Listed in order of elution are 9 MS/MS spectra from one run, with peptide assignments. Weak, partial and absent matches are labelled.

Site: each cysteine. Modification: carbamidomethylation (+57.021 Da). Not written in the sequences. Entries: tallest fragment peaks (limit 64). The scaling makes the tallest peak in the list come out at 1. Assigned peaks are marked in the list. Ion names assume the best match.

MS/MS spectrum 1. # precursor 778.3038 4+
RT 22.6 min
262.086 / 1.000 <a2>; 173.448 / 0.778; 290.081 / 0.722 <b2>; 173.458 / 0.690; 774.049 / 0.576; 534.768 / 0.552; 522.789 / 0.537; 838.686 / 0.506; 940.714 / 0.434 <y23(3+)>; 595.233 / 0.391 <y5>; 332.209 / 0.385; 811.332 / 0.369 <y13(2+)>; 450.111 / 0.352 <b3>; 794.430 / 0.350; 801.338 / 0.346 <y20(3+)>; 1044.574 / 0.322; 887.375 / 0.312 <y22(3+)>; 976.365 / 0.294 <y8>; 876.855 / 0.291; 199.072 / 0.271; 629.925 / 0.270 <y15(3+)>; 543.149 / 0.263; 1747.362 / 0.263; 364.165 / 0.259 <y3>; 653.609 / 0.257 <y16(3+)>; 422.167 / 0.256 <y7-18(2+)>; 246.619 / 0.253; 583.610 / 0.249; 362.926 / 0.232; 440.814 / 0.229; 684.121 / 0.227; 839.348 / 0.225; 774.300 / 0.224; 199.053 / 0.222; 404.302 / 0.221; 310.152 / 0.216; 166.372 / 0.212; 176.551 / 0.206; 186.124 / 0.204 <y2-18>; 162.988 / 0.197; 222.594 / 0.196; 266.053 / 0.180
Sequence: CECEEGKEEAHEHEHKNDEHACCGK isolated at M+1, probability 90%
Mods: only the fixed ones
Bond coverage: 9 of 24

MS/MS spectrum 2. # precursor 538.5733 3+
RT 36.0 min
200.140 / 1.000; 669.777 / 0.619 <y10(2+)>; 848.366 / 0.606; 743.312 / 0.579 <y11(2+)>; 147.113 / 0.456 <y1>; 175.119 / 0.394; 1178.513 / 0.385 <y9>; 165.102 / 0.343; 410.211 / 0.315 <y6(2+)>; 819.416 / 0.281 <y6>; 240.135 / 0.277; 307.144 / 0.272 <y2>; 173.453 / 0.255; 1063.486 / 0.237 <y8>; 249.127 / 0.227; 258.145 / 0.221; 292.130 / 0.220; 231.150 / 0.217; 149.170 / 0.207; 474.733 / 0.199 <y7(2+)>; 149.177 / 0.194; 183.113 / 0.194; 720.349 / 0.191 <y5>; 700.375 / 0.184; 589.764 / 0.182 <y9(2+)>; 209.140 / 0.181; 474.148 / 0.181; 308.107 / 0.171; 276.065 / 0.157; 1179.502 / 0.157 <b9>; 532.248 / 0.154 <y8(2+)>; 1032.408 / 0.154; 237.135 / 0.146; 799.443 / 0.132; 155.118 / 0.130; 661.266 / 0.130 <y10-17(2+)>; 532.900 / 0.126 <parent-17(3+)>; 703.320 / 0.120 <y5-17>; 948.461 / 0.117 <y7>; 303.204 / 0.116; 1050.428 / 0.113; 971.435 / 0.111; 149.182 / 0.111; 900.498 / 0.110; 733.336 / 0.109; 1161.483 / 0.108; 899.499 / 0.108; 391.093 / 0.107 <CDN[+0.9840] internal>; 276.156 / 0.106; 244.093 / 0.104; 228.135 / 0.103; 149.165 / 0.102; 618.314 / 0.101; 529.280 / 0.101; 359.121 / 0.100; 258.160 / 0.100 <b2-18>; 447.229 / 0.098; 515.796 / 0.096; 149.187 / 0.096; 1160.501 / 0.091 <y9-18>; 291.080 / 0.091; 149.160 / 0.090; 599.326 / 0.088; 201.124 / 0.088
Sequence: KFCDN[+0.9840]EVREQCK, probability 99%
Mods: deamidation on N5
Precursor error: +0.4 ppm
Bond coverage: 10 of 11

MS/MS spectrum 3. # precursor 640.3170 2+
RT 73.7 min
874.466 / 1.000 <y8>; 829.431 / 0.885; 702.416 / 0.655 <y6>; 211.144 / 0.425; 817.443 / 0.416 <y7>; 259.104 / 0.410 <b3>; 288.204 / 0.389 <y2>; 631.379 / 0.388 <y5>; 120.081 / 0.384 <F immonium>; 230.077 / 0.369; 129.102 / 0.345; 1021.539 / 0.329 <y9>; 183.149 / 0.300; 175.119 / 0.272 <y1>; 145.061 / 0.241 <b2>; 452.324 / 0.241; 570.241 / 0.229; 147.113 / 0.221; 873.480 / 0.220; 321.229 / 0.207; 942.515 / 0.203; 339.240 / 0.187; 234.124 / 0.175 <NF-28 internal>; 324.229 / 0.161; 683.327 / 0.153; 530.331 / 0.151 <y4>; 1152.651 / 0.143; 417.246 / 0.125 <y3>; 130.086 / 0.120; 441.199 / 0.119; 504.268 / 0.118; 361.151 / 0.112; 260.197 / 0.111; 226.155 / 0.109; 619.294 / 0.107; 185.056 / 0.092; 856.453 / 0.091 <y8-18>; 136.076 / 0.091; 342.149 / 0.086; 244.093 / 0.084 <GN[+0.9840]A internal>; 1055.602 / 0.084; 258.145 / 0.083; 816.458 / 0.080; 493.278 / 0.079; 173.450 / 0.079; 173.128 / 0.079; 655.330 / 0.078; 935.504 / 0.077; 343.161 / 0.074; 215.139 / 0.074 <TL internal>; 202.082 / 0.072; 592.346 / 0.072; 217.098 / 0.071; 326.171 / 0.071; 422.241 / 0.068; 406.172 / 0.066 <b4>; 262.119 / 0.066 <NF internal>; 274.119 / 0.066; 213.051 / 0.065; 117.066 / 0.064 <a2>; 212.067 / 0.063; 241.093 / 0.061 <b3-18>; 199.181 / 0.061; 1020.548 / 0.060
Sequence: SGNFGN[+0.9840]ATLELR, probability 98%
Mods: deamidation on N6
Precursor error: -0.8 ppm
Bond coverage: 10 of 11

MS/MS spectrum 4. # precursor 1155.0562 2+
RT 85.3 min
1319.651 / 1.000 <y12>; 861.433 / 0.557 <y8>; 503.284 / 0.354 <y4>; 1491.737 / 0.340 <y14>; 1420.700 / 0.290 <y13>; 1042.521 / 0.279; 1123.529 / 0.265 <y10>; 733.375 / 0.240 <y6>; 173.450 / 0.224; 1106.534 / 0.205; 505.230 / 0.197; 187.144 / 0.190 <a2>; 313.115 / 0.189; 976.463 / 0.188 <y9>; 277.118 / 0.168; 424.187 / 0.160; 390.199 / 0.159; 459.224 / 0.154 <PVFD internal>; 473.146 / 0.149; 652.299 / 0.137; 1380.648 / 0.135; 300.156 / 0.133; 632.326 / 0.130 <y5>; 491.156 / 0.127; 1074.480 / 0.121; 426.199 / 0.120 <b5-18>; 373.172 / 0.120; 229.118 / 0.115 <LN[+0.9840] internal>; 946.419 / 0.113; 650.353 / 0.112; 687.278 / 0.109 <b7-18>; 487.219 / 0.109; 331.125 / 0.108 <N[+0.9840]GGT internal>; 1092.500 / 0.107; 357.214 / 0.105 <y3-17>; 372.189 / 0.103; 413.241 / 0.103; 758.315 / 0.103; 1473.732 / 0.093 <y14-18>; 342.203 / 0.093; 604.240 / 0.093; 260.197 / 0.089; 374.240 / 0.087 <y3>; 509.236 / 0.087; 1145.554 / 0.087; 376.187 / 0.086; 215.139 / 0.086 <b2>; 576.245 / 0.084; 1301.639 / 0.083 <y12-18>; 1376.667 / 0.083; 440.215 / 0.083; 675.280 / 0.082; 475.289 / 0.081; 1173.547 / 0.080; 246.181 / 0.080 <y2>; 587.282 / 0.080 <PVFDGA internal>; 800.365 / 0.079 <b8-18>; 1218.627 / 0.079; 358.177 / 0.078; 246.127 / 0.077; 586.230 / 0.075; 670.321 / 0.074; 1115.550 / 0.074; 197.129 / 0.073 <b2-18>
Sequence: TLN[+0.9840]GGTCIATPVFDGATEEQVK, probability 90%
Mods: deamidation on N3
Precursor error: +3.7 ppm
Bond coverage: 12 of 21

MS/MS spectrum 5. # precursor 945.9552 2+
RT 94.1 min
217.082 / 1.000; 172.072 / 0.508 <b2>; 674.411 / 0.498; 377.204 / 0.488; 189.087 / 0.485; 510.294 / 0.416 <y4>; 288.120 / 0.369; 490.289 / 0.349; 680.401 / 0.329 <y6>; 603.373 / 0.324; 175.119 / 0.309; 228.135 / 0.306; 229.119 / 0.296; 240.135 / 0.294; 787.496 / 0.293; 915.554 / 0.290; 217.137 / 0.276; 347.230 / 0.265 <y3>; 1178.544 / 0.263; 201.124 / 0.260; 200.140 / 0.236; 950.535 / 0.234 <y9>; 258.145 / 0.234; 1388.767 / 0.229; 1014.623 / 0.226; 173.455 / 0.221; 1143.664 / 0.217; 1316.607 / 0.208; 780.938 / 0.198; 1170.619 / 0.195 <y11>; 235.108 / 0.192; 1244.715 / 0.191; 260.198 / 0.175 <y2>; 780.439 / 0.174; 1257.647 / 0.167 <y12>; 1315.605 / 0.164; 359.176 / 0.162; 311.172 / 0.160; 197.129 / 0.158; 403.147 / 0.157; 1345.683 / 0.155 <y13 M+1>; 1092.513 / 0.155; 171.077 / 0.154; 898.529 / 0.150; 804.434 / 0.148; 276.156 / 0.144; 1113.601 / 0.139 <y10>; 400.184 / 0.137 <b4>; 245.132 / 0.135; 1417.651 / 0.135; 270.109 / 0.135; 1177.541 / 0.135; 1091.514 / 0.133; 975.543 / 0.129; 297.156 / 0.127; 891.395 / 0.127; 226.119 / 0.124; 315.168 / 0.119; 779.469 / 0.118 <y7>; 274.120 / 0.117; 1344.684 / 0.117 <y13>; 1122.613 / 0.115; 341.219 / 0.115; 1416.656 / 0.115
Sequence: GNIDFSSGYGNVGIYSIK, probability 90%
Mods: none
Precursor error: -10.6 ppm
Bond coverage: 12 of 17

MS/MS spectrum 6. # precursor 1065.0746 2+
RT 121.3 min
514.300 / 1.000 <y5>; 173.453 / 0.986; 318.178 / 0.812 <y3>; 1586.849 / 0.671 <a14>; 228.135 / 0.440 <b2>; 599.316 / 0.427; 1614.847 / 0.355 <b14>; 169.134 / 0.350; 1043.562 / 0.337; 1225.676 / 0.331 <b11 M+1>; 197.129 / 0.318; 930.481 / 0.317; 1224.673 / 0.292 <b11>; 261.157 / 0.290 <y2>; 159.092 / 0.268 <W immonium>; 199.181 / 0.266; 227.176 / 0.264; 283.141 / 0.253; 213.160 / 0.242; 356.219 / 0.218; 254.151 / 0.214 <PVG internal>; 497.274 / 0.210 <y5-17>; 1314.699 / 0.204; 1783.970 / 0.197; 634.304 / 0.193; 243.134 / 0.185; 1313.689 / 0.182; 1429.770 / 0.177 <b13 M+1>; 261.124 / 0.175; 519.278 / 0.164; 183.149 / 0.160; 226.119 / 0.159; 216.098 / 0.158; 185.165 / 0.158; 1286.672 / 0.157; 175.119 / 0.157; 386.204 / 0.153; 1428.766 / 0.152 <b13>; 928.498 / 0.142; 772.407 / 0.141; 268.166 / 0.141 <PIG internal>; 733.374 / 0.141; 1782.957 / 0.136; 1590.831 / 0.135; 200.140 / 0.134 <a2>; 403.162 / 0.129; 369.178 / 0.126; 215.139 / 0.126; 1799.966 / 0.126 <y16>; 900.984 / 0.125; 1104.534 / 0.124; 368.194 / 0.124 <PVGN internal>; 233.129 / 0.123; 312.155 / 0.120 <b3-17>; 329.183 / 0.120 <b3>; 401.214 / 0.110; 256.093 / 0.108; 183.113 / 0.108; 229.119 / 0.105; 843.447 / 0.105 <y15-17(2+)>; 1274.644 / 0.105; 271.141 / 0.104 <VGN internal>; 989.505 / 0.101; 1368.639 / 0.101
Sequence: LNTPIGPLRFDFGWPVGNK isolated at M+1, probability 90%
Mods: none
Bond coverage: 7 of 18

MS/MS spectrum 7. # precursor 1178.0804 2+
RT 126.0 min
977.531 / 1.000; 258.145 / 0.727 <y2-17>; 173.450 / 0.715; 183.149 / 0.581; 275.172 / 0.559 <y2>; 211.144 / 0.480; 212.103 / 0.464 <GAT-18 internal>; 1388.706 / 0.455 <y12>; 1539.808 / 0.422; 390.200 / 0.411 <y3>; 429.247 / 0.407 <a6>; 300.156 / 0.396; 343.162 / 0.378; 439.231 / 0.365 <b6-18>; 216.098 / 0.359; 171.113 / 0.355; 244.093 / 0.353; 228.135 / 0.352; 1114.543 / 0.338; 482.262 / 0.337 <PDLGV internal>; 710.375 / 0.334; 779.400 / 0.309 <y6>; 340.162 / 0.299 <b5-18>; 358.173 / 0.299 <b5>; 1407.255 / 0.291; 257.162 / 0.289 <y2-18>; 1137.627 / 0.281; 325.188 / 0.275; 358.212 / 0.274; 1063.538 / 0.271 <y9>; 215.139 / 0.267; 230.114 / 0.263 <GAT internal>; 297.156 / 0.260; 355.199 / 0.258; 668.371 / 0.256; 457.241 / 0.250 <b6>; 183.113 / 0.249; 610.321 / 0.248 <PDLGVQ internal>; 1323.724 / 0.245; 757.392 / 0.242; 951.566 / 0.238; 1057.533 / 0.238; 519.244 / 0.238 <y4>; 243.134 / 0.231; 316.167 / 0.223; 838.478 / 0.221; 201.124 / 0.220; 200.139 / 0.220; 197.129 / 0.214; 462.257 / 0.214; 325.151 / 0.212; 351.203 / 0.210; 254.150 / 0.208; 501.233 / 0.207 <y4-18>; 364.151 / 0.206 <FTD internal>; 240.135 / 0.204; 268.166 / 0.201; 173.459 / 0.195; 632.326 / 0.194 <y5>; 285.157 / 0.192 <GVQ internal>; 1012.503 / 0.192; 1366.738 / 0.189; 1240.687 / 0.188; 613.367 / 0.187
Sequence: AGATGVFTDFPDLGVQFLEN[+0.9840]QK, probability 90%
Mods: deamidation on N20
Precursor error: +1.4 ppm
Bond coverage: 9 of 21

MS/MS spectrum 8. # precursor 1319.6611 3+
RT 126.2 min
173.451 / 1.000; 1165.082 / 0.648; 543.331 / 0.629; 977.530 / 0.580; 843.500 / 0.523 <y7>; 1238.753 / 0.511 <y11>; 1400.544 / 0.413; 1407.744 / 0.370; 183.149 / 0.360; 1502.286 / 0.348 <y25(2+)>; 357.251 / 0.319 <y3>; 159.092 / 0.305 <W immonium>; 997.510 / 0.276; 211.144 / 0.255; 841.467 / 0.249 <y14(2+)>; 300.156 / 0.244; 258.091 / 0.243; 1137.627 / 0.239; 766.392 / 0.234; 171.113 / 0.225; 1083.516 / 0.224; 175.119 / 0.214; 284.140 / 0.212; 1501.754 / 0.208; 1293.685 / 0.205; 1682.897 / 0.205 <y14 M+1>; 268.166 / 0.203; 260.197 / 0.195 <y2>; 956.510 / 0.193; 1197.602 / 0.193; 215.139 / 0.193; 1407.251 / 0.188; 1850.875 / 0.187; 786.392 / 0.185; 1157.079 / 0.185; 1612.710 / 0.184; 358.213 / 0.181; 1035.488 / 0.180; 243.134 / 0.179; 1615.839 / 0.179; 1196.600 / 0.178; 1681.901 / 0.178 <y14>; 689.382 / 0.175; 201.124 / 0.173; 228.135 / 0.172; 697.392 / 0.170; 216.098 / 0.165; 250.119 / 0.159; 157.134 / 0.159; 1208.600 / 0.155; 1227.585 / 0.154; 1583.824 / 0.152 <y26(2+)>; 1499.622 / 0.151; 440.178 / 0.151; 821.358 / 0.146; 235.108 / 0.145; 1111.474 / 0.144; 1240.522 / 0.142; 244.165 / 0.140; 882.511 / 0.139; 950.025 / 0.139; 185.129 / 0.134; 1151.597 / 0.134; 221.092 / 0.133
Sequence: EGTSTWEYPEEHR[+0.9840]ILFEGIPCWPGLKPLFEPLK, probability 25% / another sequence or form, probability 75%

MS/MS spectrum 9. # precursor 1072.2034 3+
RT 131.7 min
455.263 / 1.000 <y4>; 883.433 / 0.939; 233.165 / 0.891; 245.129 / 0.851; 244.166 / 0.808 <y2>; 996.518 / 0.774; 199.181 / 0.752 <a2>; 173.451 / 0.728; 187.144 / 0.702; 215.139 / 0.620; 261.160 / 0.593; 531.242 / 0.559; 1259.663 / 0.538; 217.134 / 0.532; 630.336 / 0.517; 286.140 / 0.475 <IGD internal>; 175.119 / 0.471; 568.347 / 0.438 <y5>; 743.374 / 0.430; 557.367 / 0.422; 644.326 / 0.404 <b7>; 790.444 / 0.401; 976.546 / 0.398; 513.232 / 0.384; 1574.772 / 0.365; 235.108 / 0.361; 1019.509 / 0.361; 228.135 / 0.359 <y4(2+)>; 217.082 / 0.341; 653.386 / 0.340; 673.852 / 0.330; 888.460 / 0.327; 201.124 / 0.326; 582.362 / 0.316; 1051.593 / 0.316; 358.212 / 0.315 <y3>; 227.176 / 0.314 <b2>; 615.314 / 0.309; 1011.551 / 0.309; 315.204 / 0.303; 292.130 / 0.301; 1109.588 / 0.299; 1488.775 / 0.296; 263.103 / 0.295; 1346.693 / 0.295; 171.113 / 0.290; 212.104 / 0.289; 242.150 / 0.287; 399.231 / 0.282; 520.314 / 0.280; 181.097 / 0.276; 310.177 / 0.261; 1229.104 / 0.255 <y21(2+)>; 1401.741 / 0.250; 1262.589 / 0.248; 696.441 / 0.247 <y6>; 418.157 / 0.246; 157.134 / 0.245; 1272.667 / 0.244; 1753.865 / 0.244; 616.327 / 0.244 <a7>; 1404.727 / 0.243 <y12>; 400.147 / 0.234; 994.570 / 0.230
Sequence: IIGDSSAIPFIN[+0.9840]GFNFDSMEDVFKLPNPK isolated at M+1, probability 75% / IIGDSSAIPFINGFN[+0.9840]FDSMEDVFKLPNPK isolated at M+1, probability 15% / another sequence or form, probability 10%

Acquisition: Sample source (organism): Fusobacterium nucleatum subsp. nucleatum ATCC 23726. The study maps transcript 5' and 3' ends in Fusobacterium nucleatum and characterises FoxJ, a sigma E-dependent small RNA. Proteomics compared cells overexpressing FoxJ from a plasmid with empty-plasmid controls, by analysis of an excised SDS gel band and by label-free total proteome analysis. Conditions of this sample: strain: ATCC 23726; material: cells; genome: NZ_CP028109.1. Proteolysis: trypsin. Fragment spectra were generated by HCD and measured on Orbitrap Fusion.